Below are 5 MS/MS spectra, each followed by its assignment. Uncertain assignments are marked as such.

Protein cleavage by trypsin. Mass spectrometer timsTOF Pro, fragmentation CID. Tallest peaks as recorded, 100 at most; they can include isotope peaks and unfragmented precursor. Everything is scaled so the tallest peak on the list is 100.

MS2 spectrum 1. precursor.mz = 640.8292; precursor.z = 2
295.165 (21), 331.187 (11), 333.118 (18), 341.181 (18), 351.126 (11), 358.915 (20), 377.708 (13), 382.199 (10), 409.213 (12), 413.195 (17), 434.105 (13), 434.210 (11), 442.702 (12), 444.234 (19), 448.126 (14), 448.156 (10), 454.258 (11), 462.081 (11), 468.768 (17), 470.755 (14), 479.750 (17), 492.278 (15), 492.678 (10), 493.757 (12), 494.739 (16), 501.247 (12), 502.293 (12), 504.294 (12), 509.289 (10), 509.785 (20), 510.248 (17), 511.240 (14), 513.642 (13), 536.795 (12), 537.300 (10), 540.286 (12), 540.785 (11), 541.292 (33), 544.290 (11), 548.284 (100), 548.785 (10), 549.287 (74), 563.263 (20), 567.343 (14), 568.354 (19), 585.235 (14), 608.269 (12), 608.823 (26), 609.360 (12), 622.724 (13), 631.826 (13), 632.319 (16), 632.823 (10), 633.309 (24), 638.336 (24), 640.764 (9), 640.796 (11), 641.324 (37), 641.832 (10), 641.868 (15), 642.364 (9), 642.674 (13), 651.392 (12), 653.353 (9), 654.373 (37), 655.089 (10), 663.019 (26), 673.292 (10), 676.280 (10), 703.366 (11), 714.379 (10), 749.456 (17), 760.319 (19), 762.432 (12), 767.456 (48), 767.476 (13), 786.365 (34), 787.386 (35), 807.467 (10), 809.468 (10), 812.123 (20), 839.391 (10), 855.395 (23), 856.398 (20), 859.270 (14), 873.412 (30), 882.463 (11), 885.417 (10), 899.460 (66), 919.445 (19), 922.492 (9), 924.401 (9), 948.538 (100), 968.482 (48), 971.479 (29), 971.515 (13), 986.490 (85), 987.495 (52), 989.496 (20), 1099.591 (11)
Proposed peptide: ANM[Oxidation]PDKIISLY
Assignment confidence: 99%
Explained peaks: 548.28 y9++, 948.54 y8, 986.49 b9, 899.46 b8, 987.50 b9 iso1, 968.48 b9-H2O, 786.37 b7, 541.29 b10-H2O++, 295.17 y2, 341.18 internal PDK, 333.12 b3, 632.32 p-NH3++, 631.83 p-H2O++, 493.76 b9++, 1099.59 b10, 548.79 y9++ iso1, 632.82 p-NH3++ iso1, 382.20 y3, 673.29 b6, 922.49 b9-CH4SO

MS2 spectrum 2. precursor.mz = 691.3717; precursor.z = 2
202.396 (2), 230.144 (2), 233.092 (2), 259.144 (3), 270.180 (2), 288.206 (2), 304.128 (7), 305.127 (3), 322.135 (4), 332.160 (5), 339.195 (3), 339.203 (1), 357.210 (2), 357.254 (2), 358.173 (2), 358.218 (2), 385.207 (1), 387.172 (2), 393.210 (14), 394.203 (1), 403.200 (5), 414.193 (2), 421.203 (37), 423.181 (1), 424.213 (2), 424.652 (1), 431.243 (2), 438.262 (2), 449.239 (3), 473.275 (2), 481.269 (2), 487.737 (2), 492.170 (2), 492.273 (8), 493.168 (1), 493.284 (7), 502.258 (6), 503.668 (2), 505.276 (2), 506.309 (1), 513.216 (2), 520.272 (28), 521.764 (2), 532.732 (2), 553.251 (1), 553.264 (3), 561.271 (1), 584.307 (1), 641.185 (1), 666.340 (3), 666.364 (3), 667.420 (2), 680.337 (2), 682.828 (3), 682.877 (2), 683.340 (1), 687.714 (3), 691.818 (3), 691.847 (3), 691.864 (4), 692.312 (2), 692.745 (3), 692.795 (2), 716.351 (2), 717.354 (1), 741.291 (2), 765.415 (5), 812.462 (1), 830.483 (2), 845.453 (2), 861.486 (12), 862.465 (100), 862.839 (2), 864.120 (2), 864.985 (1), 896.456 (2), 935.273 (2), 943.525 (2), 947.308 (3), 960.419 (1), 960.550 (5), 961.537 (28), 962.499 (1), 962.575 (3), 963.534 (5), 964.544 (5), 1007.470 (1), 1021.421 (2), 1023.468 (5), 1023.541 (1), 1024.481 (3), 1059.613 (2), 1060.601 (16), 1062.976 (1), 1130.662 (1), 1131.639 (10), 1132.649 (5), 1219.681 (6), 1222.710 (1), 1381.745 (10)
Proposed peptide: YSAVVPVIQ[Deamidated]YNK
Assignment confidence: 75%
Alternatives: YSAVVPVIQYN[Deamidated]K, 25%
Explained peaks, assuming the first: 862.47 y7, 421.20 b4, 520.27 b5, 961.54 y8, 1060.60 y9, 393.21 a4, 1131.64 y10, 304.13 b3-H2O, 502.26 b5-H2O, 403.20 b4-H2O, 765.42 y6, 1132.65 y10 iso1, 322.14 b3, 666.34 y5, 553.26 y4, 481.27 y8++, 270.18 internal AVV, 845.45 y7-NH3, 424.21 y3, 233.09 b2-H2O, 357.21 internal SAVV

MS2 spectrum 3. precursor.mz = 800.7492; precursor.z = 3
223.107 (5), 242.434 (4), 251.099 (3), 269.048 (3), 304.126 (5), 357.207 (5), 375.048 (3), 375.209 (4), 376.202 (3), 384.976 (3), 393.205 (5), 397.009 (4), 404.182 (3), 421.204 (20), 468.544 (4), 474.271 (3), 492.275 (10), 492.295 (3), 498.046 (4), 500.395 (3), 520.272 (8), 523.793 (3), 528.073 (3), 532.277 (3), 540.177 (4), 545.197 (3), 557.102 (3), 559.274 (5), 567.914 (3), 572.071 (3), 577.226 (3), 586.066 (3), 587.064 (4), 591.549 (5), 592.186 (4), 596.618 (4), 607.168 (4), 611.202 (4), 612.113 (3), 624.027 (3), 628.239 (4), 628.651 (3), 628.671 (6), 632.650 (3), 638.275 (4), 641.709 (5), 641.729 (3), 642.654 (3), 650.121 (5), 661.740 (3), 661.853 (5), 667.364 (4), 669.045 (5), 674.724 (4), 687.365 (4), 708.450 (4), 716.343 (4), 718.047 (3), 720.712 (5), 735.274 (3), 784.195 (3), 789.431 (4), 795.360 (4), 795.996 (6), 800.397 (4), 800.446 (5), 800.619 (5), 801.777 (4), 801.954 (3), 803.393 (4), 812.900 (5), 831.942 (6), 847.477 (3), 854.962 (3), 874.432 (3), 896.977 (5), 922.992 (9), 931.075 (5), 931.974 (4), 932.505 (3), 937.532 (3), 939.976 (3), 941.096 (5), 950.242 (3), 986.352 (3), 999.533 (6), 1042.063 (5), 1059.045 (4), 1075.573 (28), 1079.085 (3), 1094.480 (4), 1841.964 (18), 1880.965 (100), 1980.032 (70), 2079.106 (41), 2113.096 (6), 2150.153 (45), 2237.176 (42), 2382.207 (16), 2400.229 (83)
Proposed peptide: no peptide assigned

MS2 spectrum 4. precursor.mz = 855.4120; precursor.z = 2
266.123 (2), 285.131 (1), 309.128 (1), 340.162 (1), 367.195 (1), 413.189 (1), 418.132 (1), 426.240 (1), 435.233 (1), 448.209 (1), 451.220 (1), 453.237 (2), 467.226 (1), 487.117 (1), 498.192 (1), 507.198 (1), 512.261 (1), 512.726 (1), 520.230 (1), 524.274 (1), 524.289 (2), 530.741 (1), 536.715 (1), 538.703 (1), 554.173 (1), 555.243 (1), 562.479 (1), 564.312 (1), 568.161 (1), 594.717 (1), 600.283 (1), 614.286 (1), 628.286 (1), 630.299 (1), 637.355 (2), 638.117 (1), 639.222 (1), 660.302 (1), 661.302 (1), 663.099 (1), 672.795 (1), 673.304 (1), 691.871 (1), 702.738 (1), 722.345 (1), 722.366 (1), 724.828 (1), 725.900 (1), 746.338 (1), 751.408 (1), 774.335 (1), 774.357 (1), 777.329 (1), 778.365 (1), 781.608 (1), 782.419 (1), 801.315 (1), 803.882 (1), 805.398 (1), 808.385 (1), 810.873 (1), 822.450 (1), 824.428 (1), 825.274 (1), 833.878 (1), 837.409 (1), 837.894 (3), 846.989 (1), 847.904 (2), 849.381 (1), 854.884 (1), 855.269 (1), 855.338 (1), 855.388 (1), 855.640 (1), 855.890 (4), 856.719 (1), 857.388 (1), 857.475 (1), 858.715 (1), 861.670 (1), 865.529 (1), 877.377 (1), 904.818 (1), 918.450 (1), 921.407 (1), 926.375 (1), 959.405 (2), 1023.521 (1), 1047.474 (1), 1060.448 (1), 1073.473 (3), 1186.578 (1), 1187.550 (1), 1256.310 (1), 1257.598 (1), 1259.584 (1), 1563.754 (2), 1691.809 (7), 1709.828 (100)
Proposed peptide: THTIAINNANTFQHQ
Assignment confidence: 55%
Explained peaks: 1709.83 p, 1073.47 y9, 1563.75 b14, 637.36 b6, 524.29 b5, 453.24 b4, 266.12 y2-H2O, 1186.58 y10, 751.41 b7, 340.16 b3, 367.20 b7-H2O++, 660.30 y5, 1257.60 y11, 435.23 b4-H2O, 774.36 y6

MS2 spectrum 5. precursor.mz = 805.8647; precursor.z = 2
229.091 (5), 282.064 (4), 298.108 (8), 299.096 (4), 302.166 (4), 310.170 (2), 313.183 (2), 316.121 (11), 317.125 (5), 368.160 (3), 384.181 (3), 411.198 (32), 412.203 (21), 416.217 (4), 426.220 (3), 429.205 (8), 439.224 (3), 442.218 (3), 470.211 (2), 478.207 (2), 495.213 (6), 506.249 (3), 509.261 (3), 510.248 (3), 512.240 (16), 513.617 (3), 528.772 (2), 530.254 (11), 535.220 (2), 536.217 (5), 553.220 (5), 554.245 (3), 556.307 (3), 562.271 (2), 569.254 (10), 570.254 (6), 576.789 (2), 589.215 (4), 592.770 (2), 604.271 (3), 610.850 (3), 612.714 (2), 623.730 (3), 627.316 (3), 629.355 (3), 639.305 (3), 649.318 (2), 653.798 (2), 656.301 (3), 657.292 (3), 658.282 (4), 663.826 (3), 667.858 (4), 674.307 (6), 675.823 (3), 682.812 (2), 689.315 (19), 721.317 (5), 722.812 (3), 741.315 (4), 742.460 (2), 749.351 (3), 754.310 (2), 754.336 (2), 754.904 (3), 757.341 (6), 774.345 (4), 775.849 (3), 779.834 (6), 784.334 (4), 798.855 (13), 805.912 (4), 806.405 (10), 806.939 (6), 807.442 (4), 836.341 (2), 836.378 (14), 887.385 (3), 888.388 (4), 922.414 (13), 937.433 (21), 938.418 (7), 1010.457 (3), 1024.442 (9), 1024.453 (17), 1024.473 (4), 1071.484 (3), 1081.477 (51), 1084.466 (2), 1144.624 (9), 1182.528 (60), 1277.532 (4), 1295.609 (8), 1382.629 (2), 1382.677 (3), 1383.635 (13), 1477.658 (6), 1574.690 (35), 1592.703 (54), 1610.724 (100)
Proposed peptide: NNSLTGSTFSYEYK
Assignment confidence: 99%
Explained peaks: 1610.72 p, 1182.53 y10, 1081.48 y9, 411.20 b4-H2O, 937.43 y7, 689.32 y5, 1024.45 y8, 512.24 b5-H2O, 836.38 y6, 922.41 b9, 530.25 b5, 316.12 b3, 569.25 b6-H2O, 298.11 b3-H2O, 1295.61 y11, 429.21 b4, 570.25 b6-H2O iso1, 757.34 b8-H2O, 674.31 b7, 317.13 b3 iso1, 229.09 b2, 299.10 b3-NH3, 639.31 y11-H2O++, 656.30 b7-H2O, 439.22 y3, 657.29 b7-NH3, 1382.63 y12, 682.81 y12-H2O++, 310.17 y2